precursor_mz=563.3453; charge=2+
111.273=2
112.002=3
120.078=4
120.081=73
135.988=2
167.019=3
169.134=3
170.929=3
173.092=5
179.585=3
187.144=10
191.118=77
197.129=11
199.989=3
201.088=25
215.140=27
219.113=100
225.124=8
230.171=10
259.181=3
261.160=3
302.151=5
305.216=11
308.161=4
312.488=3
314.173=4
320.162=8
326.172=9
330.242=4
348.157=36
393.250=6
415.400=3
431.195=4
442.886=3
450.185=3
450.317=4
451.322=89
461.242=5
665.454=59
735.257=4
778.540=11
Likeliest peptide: FAELTLK[+304.2071], medium, 75%; other, very low, 25%
Observed mass: 1124.676 Da
Interpreted peaks: 219.113 -> b2, 451.322 -> y1, 191.118 -> a2, 120.081 -> imm(F), 665.454 -> y3, 348.157 -> b3, 215.140 -> internal LT, 201.088 -> internal AE, 305.216 -> whole tag, 197.129 -> internal LT-H2O, 778.540 -> y4, 187.144 -> internal LT-CO, 320.162 -> a3, 461.242 -> b4, 173.092 -> internal AE-CO, 314.173 -> internal AEL

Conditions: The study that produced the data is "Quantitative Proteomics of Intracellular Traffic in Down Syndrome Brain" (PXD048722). The sample analysed here came from Mus musculus. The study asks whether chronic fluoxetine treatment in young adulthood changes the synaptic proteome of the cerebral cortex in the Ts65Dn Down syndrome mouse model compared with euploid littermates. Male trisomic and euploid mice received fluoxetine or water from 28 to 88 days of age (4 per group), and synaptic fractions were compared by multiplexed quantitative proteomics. Sample conditions: strain: Ts65Dn x B6C3F1 offspring; material: cerebral cortex synaptic fraction; extract: Triton-insoluble synaptic fraction. The digestion used trypsin. The spectra were recorded on Orbitrap Fusion.